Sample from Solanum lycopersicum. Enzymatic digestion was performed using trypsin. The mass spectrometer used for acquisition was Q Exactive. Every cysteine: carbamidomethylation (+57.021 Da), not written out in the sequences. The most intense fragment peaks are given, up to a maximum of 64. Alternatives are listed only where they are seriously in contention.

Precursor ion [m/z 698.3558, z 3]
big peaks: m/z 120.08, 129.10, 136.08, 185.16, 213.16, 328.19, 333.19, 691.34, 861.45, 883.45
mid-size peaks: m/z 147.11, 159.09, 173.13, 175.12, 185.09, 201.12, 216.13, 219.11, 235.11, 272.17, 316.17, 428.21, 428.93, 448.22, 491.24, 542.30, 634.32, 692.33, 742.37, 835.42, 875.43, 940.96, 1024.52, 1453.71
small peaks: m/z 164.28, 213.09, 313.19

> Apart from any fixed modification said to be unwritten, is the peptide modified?
Modifications to report: none.

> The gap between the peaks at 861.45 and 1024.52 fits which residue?
Taking the difference yields 163.07, in agreement with tyrosine (Y), residue mass 163.06.

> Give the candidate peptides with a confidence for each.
{"IVDPSKDLNSYGLGSVDWK": "99%"}

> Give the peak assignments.
147.11 = y1, 333.19 = y2, 448.22 = y3, 634.32 = y5, 691.34 = y6, 861.45 = y8, 1024.52 = y9, 1453.71 = y13, 883.45 = y16²⁺, 940.96 = y17²⁺, 213.16 = b2, 328.19 = b3, 129.10 = y1-H2O, 316.17 = y2-NH3, 185.16 = a2, 185.09 = int(PS), 213.09 = int(DP), 216.13 = int(SK), 313.19 = int(PSK), 428.21 = int(DPSK), 136.08 = imm. Y, 159.09 = imm. W